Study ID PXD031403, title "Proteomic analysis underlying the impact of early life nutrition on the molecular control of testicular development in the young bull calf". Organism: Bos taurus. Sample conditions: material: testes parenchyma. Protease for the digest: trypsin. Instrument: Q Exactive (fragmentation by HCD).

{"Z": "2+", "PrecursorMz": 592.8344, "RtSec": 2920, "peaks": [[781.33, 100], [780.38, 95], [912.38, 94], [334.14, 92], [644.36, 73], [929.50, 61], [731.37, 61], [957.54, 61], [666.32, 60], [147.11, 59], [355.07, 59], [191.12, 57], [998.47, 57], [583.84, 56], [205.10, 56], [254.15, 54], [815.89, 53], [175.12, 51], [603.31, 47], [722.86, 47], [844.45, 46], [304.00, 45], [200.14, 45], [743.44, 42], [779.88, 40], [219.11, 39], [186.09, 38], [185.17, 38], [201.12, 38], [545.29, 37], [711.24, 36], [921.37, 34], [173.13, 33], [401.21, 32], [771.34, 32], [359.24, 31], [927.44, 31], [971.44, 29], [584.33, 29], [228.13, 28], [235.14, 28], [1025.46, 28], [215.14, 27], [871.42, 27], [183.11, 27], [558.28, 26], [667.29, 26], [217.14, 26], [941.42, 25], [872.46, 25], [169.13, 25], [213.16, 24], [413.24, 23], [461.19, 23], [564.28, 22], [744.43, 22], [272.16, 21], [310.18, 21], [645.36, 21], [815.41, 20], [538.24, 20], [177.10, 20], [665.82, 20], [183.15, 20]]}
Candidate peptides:
1. QVLIQGEEIR (99%)
Mods: none
Molecular formula: C51H89N15O17
Monoisotopic mass: 1183.6561 Da
Intensity explained: 16%
Protein: Pericentrin (PCNT, E1BKZ0)
Taxon: Bos taurus
Annotated peaks: 731.37 is y6, 957.54 is y8, 583.84 is precursor-H2O^2, 175.12 is y1, 603.31 is y5, 844.45 is y7, 200.14 is a2, 584.33 is precursor-NH3^2, 228.13 is b2